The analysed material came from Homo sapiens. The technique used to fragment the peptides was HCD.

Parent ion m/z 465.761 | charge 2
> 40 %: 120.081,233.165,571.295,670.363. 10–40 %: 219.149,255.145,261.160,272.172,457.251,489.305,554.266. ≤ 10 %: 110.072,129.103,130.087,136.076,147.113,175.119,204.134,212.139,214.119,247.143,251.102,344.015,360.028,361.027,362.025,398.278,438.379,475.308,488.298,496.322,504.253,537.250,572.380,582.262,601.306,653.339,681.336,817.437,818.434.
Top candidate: LFVNGQPR
How sure: secure
Mods: none
Chemical formula: C42H67N13O11
Bond coverage: 6 of 7
Protein's organism: Homo sapiens
Measured neutral mass: 929.507 Da
Marked peaks:
175.119	y_1
272.172	y_2
457.251	y_4
571.295	y_5
670.363	y_6
817.437	y_7
261.160	b_2
255.145	y_2-17
554.266	y_5-17
653.339	y_6-17
233.165	a_2
214.119	internal-VN
219.149	internal-FV-28
247.143	internal-FV
120.081	F immonium